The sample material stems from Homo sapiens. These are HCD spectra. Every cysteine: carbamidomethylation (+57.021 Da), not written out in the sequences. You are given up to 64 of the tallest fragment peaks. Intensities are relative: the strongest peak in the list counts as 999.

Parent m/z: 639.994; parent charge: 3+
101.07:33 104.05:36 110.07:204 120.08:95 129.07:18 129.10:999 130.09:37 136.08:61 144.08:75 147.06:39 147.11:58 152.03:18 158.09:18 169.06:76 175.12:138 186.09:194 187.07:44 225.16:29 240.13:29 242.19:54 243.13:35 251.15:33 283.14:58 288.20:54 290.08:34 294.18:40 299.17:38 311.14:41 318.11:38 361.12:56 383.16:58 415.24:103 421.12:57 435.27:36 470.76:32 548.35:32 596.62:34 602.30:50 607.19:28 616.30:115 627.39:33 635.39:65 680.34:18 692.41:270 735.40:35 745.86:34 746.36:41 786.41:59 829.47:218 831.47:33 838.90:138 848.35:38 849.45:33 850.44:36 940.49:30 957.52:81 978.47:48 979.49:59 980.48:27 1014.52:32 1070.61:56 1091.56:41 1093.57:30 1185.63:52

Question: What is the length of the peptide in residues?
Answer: A total of 16 residues.

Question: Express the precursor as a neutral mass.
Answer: 1916.960 Da = 3 × (m/z − 1.00728).

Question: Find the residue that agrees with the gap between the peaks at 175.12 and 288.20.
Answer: A difference of 113.08 is observed; it matches leucine or isoleucine (L/I), residue mass 113.08.

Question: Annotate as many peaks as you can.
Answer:
* 101.07 = imm Q
* 104.05 = imm M
* 110.07 = imm H
* 120.08 = imm F
* 129.10 = a1
* 158.09 = y1-NH3
* 169.06 = internal GE-H2O
* 175.12 = y1
* 187.07 = internal GE
* 288.20 = y2
* 318.11 = internal GEM
* 415.24 = y7^2
* 435.27 = y3
* 470.76 = y8-NH3^2
* 548.35 = y4
* 602.30 = b5
* 635.39 = y5
* 692.41 = y6
* 829.47 = y7
* 848.35 = b7
* 940.49 = y8-NH3
* 957.52 = y8
* 1070.61 = y9
* 1185.63 = y10

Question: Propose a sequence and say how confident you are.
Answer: (+43.01)-LKGEMMDLQHGSLFLR
Estimated probability: 99%

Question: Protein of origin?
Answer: L-lactate dehydrogenase A chain (LDHA, P00338), residues 58 to 73.

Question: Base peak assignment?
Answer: That's a1 at m/z 129.10, in other words the first residue (L), charge 1+, minus CO.

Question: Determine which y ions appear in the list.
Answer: y1, y2, y3, y4, y5, y6, y7, y8, y9 and y10.

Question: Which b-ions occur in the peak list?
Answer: b5 and b7.